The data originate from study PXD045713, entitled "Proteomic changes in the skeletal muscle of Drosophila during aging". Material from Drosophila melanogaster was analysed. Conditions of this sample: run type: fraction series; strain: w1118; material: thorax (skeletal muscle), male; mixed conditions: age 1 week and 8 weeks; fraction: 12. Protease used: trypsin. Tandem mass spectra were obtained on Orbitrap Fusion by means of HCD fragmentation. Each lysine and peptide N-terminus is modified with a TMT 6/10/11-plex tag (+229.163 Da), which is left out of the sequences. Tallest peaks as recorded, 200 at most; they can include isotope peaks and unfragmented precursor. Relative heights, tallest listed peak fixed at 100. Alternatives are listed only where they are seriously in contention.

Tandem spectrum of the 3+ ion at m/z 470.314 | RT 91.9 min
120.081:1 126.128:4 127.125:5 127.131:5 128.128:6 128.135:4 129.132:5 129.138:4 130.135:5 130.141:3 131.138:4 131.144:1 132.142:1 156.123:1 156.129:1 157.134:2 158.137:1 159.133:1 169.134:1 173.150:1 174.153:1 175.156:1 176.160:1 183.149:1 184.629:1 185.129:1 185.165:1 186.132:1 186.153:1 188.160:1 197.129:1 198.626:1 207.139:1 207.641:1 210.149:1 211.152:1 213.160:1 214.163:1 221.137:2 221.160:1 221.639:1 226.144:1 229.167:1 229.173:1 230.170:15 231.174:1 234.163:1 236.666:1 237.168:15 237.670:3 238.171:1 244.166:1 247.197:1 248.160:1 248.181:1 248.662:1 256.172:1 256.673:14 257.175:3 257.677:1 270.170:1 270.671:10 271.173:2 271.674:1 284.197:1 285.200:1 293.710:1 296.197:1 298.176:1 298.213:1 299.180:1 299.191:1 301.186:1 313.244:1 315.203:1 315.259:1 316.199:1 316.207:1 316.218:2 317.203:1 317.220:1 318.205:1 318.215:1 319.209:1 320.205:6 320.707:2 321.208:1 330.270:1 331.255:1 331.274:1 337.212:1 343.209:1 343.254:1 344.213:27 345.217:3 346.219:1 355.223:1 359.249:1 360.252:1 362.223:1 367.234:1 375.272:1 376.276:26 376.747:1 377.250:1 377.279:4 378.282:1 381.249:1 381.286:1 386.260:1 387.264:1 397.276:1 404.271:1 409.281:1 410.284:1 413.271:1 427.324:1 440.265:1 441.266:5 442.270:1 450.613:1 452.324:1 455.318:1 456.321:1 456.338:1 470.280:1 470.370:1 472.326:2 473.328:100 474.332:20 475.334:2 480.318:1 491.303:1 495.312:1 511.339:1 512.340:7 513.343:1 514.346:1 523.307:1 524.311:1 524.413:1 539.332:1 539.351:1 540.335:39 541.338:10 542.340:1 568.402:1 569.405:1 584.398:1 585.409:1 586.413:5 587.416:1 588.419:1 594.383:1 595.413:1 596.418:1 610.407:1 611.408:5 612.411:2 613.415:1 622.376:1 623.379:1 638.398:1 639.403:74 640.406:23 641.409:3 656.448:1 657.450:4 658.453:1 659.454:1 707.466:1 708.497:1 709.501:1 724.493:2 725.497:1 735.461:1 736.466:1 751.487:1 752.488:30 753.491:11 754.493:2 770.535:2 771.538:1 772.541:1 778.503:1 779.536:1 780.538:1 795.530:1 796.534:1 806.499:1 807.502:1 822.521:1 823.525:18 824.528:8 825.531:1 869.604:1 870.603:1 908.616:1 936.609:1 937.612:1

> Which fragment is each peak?
y1 +K: 376.276
y2 +P: 473.328
y2++: 237.168
y3 +L: 586.413
y3++: 293.710
y4 +A: 657.450
y5 +L: 770.535
y6 +V: 869.604
b1 +N: 344.213
b2 +P: 441.266
b3 +V: 540.335
b4 +V: 639.403
b5 +L: 752.488
b6 +A: 823.525
b7 +L: 936.609
y1-NH3: 359.249
y2-H2O: 455.318
y3-H2O: 568.402
b3-NH3: 523.307
b4-NH3: 622.376
b5-NH3: 735.461
b6-NH3: 806.499
a1: 316.218
a2: 413.271
a3: 512.340
a4: 611.408
a5: 724.493
a6: 795.530
a7: 908.616
int. LA-CO: 157.134
int. PV-CO: 169.134
int. LA: 185.129
int. VL-CO: 185.165
int. PV: 197.129
int. VL: 213.160
int. VLA: 284.197
int. PVV: 296.197
int. LAL: 298.213
int. PVVL: 409.281
int. PVVLA: 480.318
intact tag: 230.170
reporter: 126.128
reporter: 127.125
reporter: 127.131
reporter: 128.128
reporter: 128.135
reporter: 129.132
reporter: 129.138
reporter: 130.135
reporter: 130.141
reporter: 131.138
reporter: 131.144
reporter iso1: 132.142
int. LA-CO iso1: 158.137
int. LA iso1: 186.132
int. VL iso1: 214.163
intact tag iso1: 231.174
y2++ iso1: 237.670
y2++ iso2: 238.171
int. VLA iso1: 285.200
a1 iso1: 317.220
b1 iso1: 345.217
b1 iso2: 346.219
y1-NH3 iso1: 360.252
y1 iso1: 377.279
y1 iso2: 378.282
int. PVVL iso1: 410.284
b2 iso1: 442.270
y2-H2O iso1: 456.321
y2 iso1: 474.332
y2 iso2: 475.334
a3 iso1: 513.343
a3 iso2: 514.346
b3-NH3 iso1: 524.311
b3 iso1: 541.338
b3 iso2: 542.340
y3-H2O iso1: 569.405
y3 iso1: 587.416
y3 iso2: 588.419
a4 iso1: 612.411
a4 iso2: 613.415
b4-NH3 iso1: 623.379
b4 iso1: 640.406
b4 iso2: 641.409
y4 iso1: 658.453
y4 iso2: 659.454
a5 iso1: 725.497
b5-NH3 iso1: 736.466
b5 iso1: 753.491
b5 iso2: 754.493
y5 iso1: 771.538
y5 iso2: 772.541
a6 iso1: 796.534
b6-NH3 iso1: 807.502
b6 iso1: 824.528
b6 iso2: 825.531
y6 iso1: 870.603
b7 iso1: 937.612

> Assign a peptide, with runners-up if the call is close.
NPVVLALPK
Confidence in the match: 99%
Not ruled out: none

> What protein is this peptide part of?
Delta-aminolevulinic acid dehydratase (Pbgs, Q9VTV9), residues 97 to 105.

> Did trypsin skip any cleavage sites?
No, none.